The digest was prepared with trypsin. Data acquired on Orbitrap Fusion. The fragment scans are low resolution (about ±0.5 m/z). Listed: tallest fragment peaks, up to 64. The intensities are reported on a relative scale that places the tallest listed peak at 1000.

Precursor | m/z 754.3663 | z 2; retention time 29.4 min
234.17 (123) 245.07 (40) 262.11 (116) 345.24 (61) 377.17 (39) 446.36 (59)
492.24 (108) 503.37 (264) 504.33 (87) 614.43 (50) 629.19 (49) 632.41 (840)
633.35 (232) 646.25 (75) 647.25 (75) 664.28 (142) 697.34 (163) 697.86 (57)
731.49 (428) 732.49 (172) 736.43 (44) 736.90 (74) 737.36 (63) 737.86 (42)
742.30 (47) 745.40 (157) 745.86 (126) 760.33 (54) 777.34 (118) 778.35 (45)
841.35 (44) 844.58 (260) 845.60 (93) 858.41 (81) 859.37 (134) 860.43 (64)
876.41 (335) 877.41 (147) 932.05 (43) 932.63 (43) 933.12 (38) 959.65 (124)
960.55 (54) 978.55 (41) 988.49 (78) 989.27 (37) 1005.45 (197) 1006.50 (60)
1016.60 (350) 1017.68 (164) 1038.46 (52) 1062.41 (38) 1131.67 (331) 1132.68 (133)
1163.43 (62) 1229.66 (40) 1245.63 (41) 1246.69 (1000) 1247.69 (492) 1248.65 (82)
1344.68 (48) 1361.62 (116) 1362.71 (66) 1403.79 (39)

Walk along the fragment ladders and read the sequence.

A neutral mass of 1506.718 Da follows from the precursor at m/z 754.3663 with charge 2+.

From a start of water plus a proton (19.018), the y ions read from the C-terminal end:
y? 345.24: +326.22 = a gap consistent with Y + Y
y? 446.36: +101.12 = T
y? 503.37: +57.01 = G
y? 632.41: +129.04 = E
y? 731.49: +99.08 = V
y? 844.58: +113.09 = L/I
y? 959.65: +115.07 = D
y? 1016.60: +56.95 = G
y? 1131.67: +115.07 = D
y? 1246.69: +115.02 = D
Delta (MH+ - last y): 261.04 = perhaps F + N, or M(+15.99) + N (order unknown)

b series, N-terminal end first, starting from the mass of a proton (1.007):
b2 262.11: +261.10 = perhaps F + N, or M(+15.99) + N (order unknown)
b3 377.17: +115.06 = D
b4 492.24: +115.07 = D
b6 664.28: +172.04 = perhaps A + T, or D + G (order unknown)
b7 777.34: +113.06 = L/I
b8 876.41: +99.07 = V
b9 1005.45: +129.04 = E
b10 1062.41: +56.96 = G
b11 1163.43: +101.02 = T
b13 1361.62: +198.19 = perhaps P + T, or V + V (order unknown)
The gap from the last b ion to the whole peptide (MH+, less water) is 128.09, which corresponds to K/Q

The steps fix <gap 261.10>DDGDLVEGT<gap 198.19>(K/Q), where a mass stands for residues that they leave open. Leu and Ile weigh the same, so both are written L.

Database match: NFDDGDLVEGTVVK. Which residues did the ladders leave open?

261.10 = NF (calculated 261.111)
198.19 = VV (calculated 198.137)
Peptide mass: 1506.720 Da (calculated).

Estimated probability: 99%
Peak labels: a2 = 234.17, b2-NH3 = 245.07, b2 = 262.11, y3 = 345.24, b3 = 377.17, y4 = 446.36, b4 = 492.24, y5 = 503.37, y5 iso1 = 504.33, y6-H2O = 614.43, y6 = 632.41, y6 iso1 = 633.35, b6-H2O = 646.25, b6-NH3 = 647.25, b6 = 664.28, y13^2 = 697.34, y7 = 731.49, y7 iso1 = 732.49, precursor-H2O^2 = 745.40, b7-NH3 = 760.33, b7 = 777.34, b7 iso1 = 778.35, y8 = 844.58, y8 iso1 = 845.60, b8-H2O = 858.41, b8-NH3 = 859.37, b8-NH3 iso1 = 860.43, b8 = 876.41, b8 iso1 = 877.41, y9 = 959.65, y9 iso1 = 960.55, b9-NH3 = 988.49, b9 = 1005.45, b9 iso1 = 1006.50, y10 = 1016.60, y10 iso1 = 1017.68, b10 = 1062.41, y11 = 1131.67, y11 iso1 = 1132.68, b11 = 1163.43, y12-NH3 = 1229.66, b12-NH3 = 1245.63, y12 = 1246.69, y12 iso1 = 1247.69, b13-NH3 = 1344.68, b13 = 1361.62, b13 iso1 = 1362.71